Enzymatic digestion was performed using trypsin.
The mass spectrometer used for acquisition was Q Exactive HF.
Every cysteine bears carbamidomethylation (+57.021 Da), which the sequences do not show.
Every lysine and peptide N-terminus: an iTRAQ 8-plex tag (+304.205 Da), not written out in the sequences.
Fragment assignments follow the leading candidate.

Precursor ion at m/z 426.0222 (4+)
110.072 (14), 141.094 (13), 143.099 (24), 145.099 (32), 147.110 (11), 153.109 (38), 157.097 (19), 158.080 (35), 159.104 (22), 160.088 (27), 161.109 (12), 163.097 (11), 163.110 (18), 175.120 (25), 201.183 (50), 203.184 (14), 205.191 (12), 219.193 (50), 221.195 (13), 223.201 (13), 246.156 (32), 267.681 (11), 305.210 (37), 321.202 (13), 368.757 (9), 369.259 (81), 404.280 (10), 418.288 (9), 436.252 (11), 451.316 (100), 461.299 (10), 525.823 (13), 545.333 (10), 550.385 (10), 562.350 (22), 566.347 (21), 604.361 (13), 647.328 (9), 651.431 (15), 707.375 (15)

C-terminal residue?
Lysine, written K.

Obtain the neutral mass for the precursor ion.
Neutral mass: 1700.060 Da; formula: (m/z − 1.00728) × 4.

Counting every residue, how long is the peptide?
7 residues.

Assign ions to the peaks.
  451.32 y1 +K
  550.39 y2 +V
  651.43 y3 +T
  369.26 b1^2 +K
  461.30 b3^2 +PS
  525.82 b4^2 +E
  305.21 tag ion

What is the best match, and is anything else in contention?
1) KPSETVK: 99%

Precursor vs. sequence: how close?
Since the calculated m/z is 426.0223, the error works out to -0.2 ppm.

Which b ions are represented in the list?
b1, b3 and b4.